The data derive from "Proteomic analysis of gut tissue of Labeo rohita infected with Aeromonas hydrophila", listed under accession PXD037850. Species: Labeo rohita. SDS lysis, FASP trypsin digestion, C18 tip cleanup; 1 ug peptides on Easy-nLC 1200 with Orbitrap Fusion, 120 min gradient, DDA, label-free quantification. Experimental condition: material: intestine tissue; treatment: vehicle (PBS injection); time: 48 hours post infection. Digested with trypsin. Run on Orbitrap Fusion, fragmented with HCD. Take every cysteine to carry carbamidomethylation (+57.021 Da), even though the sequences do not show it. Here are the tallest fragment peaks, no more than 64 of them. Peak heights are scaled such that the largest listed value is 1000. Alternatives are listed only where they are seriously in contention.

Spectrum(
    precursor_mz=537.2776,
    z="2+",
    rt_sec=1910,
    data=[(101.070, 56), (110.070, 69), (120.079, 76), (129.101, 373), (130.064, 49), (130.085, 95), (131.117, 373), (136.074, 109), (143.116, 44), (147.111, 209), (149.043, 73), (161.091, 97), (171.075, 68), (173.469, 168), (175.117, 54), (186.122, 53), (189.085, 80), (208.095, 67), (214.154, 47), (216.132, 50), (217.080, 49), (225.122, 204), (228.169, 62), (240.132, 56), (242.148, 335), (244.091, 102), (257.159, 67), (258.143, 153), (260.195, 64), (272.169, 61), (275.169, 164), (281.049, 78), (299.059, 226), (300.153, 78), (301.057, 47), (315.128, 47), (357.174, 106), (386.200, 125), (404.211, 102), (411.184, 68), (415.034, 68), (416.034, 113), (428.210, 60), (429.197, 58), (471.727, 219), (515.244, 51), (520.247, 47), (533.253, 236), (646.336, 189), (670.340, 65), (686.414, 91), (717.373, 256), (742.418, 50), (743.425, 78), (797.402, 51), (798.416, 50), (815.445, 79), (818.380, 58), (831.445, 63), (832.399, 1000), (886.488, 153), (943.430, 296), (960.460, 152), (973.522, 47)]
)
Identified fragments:
* 101.070 = imm. Q
* 129.101 = y1-H2O
* 130.085 = y1-NH3
* 147.111 = y1
* 214.154 = a2
* 225.122 = b2-NH3
* 242.148 = b2
* 244.091 = int(QD)
* 257.159 = y2-H2O
* 258.143 = y2-NH3
* 275.169 = y2
* 300.153 = int(DAL)
* 315.128 = int(QDA)
* 357.174 = b3
* 386.200 = y3-H2O
* 404.211 = y3
* 411.184 = b4-NH3
* 428.210 = b4
* 429.197 = int(DALE)
* 471.727 = y8-H2O++
* 515.244 = y4-H2O
* 533.253 = y4
* 646.336 = y5
* 670.340 = b6
* 717.373 = y6
* 832.399 = y7
* 943.430 = y8-NH3
* 960.460 = y8
Call: LQDALEEQK (very high)
Mods: none; Formula: C45H76N12O18; Observed mass: 1072.541 Da; Order not fixed by the main ion series: none